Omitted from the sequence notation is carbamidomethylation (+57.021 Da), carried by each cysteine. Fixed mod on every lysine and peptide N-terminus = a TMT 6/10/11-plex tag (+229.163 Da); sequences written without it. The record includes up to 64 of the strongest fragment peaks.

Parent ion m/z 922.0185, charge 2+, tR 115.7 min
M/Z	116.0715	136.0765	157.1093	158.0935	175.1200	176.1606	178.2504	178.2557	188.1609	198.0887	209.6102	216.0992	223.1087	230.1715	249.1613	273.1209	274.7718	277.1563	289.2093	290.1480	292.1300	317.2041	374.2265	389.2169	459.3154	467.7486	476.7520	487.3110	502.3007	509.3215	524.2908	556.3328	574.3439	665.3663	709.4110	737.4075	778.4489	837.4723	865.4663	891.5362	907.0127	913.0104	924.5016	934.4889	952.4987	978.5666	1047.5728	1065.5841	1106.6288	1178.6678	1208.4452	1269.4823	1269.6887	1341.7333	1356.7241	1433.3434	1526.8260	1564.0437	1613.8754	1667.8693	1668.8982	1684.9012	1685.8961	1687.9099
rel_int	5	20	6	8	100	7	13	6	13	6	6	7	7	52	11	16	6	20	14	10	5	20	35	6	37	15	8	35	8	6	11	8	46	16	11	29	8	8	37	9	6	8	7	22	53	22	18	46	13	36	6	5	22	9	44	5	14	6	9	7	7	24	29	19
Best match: SGISYQSLIYLVDR
Estimated confidence: 99%
Calculated mass: 1842.0090 Da
Intensity explained: 80%
Protein match: D-lactate dehydrogenase (cytochrome) (Dhaf_3228, B8G1J4)
Species: Desulfitobacterium hafniense
Stretches of unproven order: none
Explained peaks:
- y1 +R, 175.1200
- y2 +D, 290.1480
- y3 +V, 389.2169
- y4 +L, 502.3007
- y5 +Y, 665.3663
- y6 +I, 778.4489
- y7 +L, 891.5362
- y8 +S, 978.5666
- y9 +Q, 1106.6288
- y10 +Y, 1269.6887
- y11 +S, 1356.7241
- y13 +GI, 1526.8260
- b1 +S, 317.2041
- b2 +G, 374.2265
- b3 +I, 487.3110
- b4 +S, 574.3439
- b5 +Y, 737.4075
- b6 +Q, 865.4663
- b7 +S, 952.4987
- b8 +L, 1065.5841
- b9 +I, 1178.6678
- b10 +Y, 1341.7333
- y1-H2O, 157.1093
- y1-NH3, 158.0935
- y2-NH3, 273.1209
- b4-H2O, 556.3328
- b7-H2O, 934.4889
- b8-H2O, 1047.5728
- a1, 289.2093
- a3, 459.3154
- a5, 709.4110
- a6, 837.4723
- a7, 924.5016
- prec-H2O++, 913.0104
- int(QS-H2O), 198.0887
- int(QS), 216.0992
- int(IY-CO), 249.1613
- int(IY), 277.1563
- int(YQ), 292.1300
- Imm-Y, 136.0765
- tag ion, 230.1715

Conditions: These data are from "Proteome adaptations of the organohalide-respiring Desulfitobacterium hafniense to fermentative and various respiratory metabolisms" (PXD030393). Species of origin: Desulfitobacterium hafniense DCB-2. Conditions of this sample: strain: DCB-2; material: cells; extract: OFF-Gel peptide fraction; fraction: 07. The peptides result from digestion with trypsin. For these measurements the instrument was Orbitrap Fusion Lumos and fragmentation was done by HCD.